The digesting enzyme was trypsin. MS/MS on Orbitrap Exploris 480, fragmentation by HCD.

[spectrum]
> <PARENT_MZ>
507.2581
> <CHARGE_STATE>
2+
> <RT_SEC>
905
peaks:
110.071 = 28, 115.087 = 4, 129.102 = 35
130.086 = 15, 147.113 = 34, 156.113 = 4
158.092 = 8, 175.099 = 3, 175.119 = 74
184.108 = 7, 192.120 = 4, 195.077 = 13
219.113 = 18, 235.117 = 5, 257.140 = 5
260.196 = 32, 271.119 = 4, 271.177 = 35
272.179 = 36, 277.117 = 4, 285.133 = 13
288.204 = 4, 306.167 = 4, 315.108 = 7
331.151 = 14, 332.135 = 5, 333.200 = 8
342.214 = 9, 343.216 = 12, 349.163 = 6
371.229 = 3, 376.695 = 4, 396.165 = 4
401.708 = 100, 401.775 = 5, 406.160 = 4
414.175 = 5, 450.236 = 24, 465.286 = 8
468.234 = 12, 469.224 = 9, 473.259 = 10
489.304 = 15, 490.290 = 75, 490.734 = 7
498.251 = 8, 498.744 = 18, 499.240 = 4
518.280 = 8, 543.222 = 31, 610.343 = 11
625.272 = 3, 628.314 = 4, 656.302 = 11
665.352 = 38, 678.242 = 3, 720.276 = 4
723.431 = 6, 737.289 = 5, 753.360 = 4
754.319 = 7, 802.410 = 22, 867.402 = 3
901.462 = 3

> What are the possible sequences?
NPHFEELK
Certainty: confident
Lower-ranked matches: -

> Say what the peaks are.
immonium H at 110.071; y1-H2O at 129.102; y1-NH3 at 130.086; y1 at 147.113; a2 at 184.108; b2-NH3 at 195.077; int(PH) at 235.117; int(HF-CO) at 257.140; y2 at 260.196; int(FE) at 277.117; int(HF) at 285.133; b3-H2O at 331.151; b3-NH3 at 332.135; b3 at 349.163; y3-H2O at 371.229; int(HFE-H2O) at 396.165; y6++ at 401.708; int(FEE) at 406.160; int(HFE) at 414.175; y7++ at 450.236; precursor-H2O++ at 498.251; precursor-NH3++ at 498.744; y4 at 518.280; int(HFEE) at 543.222; b5 at 625.272; y5 at 665.352; b6-NH3 at 737.289; int(PHFEEL) at 753.360; b6 at 754.319; y6 at 802.410; b7 at 867.402

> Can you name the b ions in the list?
b3, b5, b6 and b7.